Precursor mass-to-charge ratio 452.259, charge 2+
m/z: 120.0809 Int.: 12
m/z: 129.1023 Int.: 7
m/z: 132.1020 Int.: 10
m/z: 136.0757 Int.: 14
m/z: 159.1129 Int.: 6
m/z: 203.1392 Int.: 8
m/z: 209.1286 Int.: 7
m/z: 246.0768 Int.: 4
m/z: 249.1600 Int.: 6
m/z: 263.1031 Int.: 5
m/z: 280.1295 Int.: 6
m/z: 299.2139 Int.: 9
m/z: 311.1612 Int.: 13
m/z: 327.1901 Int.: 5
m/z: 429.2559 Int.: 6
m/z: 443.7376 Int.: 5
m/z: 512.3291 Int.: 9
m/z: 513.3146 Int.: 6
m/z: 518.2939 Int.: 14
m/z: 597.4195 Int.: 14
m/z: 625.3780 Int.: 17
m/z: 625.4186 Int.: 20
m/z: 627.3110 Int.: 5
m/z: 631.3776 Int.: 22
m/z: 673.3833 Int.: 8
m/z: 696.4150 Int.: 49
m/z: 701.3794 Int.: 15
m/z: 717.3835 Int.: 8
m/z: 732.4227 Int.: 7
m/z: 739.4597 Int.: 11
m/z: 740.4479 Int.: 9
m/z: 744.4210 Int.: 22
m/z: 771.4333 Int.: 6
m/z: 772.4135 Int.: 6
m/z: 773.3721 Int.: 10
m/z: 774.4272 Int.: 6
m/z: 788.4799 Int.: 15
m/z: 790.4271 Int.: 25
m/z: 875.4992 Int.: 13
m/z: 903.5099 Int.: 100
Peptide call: DRLKGMAL (strong)
Mods: none | Elemental formula: C38H70N12O11S | Theoretical neutral mass: 902.5008 Da | Share of listed intensity explained: 35% | Bonds covered: 4 of 7 | From protein: Msx2-interacting protein (SPEN, Q96T58) | Protein's organism: Homo sapiens | Residues whose order the peaks leave open: R2-K4, G5-M6
Peak labels:
- y1, 132.1020
- y2, 203.1392
- y7, 788.4799
- b4, 513.3146
- b6, 701.3794
- b7, 772.4135
- a6, 673.3833
- a7, 744.4210
- prec, 903.5099

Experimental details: The sample was taken from Homo sapiens. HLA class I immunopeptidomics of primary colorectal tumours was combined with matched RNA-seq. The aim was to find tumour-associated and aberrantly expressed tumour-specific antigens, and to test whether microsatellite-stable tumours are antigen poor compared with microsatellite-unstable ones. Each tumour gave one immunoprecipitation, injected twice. The spectra come from peptides that were not subjected to protease digestion. MS instrument: Orbitrap Ascend.